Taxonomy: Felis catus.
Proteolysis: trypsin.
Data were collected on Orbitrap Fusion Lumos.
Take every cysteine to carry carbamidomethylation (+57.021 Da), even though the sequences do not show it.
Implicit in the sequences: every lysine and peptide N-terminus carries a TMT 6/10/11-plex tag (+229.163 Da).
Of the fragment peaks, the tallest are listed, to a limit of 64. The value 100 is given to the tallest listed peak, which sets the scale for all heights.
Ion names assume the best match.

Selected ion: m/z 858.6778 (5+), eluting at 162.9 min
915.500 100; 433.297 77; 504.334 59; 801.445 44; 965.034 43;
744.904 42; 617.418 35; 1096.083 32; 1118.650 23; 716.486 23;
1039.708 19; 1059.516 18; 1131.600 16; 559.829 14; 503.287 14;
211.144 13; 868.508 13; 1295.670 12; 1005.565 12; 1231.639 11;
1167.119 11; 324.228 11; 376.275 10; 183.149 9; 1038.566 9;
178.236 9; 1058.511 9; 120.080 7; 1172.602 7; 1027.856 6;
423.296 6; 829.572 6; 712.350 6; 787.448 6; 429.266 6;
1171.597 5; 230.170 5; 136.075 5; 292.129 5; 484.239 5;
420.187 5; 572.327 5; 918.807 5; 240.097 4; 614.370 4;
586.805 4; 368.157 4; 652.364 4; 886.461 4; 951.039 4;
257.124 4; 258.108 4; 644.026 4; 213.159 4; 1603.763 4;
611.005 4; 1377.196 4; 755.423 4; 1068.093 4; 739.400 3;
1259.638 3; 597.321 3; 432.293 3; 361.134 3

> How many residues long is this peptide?
Residue count: 36.

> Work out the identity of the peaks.
120.080 immonium F
136.075 immonium Y
183.149 LP-CO internal
211.144 LP internal
213.159 IV internal
230.170 intact tag
240.097 EQ-H2O internal
257.124 QQ internal
258.108 EQ internal
292.129 QY internal
324.228 LPL internal
376.275 y1
420.187 QYQ internal
423.296 PLIV internal
429.266 b2
433.297 y2
484.239 PSGEI internal
503.287 b7²⁺
504.334 y3
559.829 b8²⁺
597.321 PSGEIL internal
617.418 y4
716.486 y5
744.904 b12²⁺
755.423 b5
801.445 b13²⁺
829.572 y6
868.508 b6
915.500 b15²⁺
965.034 b16²⁺
1005.565 b7
1038.566 b17²⁺
1039.708 y8
1096.083 b18²⁺
1118.650 b8
1131.600 b19²⁺
1167.119 b20²⁺
1231.639 b21²⁺
1295.670 b22²⁺
1377.196 b23²⁺

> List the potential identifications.
QAPQTIHLPSGEILDVFDAAEQYQQAGLPLIVLAGK (confident)